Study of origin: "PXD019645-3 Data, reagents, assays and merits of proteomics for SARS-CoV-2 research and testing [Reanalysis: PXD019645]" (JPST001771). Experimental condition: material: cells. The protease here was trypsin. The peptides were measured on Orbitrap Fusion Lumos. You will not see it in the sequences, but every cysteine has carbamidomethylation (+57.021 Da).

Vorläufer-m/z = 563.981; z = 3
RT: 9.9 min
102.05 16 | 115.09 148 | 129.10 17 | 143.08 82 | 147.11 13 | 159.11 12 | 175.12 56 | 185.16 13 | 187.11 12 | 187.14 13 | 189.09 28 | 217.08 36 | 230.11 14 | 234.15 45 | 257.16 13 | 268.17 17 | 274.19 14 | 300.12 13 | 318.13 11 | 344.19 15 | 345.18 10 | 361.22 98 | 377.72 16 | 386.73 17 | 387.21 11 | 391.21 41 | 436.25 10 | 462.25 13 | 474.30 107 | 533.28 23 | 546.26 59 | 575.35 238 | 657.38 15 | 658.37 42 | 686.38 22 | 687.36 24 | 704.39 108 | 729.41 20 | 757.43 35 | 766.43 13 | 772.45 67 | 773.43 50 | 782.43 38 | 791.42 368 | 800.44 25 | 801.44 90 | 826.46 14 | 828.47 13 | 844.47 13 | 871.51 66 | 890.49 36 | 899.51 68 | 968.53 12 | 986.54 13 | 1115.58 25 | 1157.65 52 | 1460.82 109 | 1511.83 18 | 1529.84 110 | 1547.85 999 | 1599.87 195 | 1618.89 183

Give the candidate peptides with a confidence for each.
AASFRPGLVSETLSVR
Probability: 0.99

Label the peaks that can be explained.
m/z 102.05: Imm-E
m/z 115.09: a2
m/z 143.08: b2
m/z 159.11: internal VS-28
m/z 175.12: y1
m/z 187.11: internal VS
m/z 189.09: internal SE-28
m/z 217.08: internal SE
m/z 230.11: b3
m/z 257.16: y2-17
m/z 268.17: internal PGL
m/z 274.19: y2
m/z 300.12: internal SET-18
m/z 318.13: internal SET
m/z 344.19: y3-17
m/z 361.22: y3
m/z 387.21: y7-18^2+
m/z 391.21: internal SFR
m/z 462.25: internal ASFR
m/z 474.30: y4
m/z 533.28: b5
m/z 575.35: y5
m/z 657.38: y12^2+
m/z 686.38: y6-18
m/z 687.36: b7
m/z 704.39: y6
m/z 772.45: a8
m/z 782.43: b8-18
m/z 791.42: y7
m/z 800.44: b8
m/z 801.44: y15-17^2+
m/z 871.51: a9
m/z 890.49: y8
m/z 899.51: b9
m/z 968.53: b10-18
m/z 986.54: b10
m/z 1115.58: b11
m/z 1157.65: y11
m/z 1460.82: y13
m/z 1529.84: y14-18
m/z 1547.85: y14
m/z 1618.89: y15

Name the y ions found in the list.
y1, y2, y3, y4, y5, y6, y7, y8, y11, y12, y13, y14 and y15.